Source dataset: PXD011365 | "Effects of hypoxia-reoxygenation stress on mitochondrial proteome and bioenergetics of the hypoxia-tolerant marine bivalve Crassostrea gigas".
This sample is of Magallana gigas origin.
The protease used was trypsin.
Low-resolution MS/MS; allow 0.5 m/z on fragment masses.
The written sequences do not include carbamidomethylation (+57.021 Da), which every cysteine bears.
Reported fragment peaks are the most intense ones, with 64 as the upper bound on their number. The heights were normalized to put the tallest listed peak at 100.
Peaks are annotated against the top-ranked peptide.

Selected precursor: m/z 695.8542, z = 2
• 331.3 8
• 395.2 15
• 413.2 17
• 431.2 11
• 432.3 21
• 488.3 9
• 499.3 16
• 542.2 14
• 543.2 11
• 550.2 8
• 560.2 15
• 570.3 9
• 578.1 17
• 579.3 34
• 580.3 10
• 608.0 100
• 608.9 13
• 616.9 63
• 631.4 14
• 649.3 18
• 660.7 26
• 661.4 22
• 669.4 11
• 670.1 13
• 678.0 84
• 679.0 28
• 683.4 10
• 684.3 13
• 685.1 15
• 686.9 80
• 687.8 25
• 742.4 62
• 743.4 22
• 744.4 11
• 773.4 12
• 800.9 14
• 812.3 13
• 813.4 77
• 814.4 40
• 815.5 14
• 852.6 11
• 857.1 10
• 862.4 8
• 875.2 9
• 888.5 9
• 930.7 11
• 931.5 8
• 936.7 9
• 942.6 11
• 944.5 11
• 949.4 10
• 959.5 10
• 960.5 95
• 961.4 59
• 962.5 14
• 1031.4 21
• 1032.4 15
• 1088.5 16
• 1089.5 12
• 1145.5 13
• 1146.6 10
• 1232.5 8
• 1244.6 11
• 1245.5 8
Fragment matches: [(331.3, "y3"), (432.3, "y4"), (579.3, "y5"), (742.4, "y6"), (813.4, "y7"), (960.5, "y8"), (1031.4, "y9"), (1088.5, "y10"), (1145.5, "y11"), (1232.5, "y12"), (616.9, "y12 2+"), (431.2, "b6"), (578.1, "b7"), (649.3, "b8"), (812.3, "b9"), (959.5, "b10"), (1244.6, "b13"), (608.0, "y12-H2O 2+"), (413.2, "b6-H2O"), (560.2, "b7-H2O"), (686.9, "parent-H2O 2+"), (580.3, "y5 isotope"), (743.4, "y6 isotope"), (814.4, "y7 isotope"), (961.4, "y8 isotope"), (1032.4, "y9 isotope"), (1089.5, "y10 isotope"), (1146.6, "y11 isotope"), (1245.5, "b13 isotope")]
Candidate: ASSGGAFAYFTALK
Confidence: 99%
Modifications: none; Molecular formula: C65H95N15O19; Theoretical neutral mass: 1389.6929 Da; Precursor mass error: +0.7 ppm; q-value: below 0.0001; Residues the ladder does not order: A1-S2, A12-L13